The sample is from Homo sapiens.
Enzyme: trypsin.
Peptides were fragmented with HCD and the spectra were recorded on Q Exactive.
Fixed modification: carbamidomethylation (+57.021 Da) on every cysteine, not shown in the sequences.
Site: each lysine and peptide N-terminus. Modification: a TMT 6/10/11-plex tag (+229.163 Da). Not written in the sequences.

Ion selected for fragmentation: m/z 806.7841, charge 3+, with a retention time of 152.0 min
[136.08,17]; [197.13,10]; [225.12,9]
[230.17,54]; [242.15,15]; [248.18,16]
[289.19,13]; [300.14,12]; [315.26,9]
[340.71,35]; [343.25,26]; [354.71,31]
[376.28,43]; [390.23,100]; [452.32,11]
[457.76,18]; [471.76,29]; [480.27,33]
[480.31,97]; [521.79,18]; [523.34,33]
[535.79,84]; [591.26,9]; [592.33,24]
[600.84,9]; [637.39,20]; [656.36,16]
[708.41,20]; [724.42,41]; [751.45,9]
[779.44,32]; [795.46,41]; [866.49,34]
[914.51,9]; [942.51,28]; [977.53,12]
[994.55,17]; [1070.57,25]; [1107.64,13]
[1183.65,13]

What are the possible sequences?
IHPMAYQLQLQAASNFK
Assignment confidence: 0.99

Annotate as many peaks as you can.
376.28 is y1 | 523.34 is y2 | 637.39 is y3 | 724.42 is y4 | 795.46 is y5 | 866.49 is y6 | 994.55 is y7 | 1107.64 is y8 | 343.25 is b1 | 480.31 is b2 | 289.19 is b3^2+ | 708.41 is b4 | 354.71 is b4^2+ | 779.44 is b5 | 390.23 is b5^2+ | 942.51 is b6 | 471.76 is b6^2+ | 1070.57 is b7 | 535.79 is b7^2+ | 1183.65 is b8 | 592.33 is b8^2+ | 656.36 is b9^2+ | 977.53 is y7-17 | 315.26 is a1 | 452.32 is a2 | 751.45 is a5 | 914.51 is a6 | 242.15 is int(QL) | 300.14 is int(PMA) | 591.26 is int(PMAYQ) | 136.08 is Y immonium | 230.17 is intact tag

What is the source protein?
Casein kinase II subunit beta (CSNK2B, P67870), residues 192 to 208.

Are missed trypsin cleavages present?
No missed sites.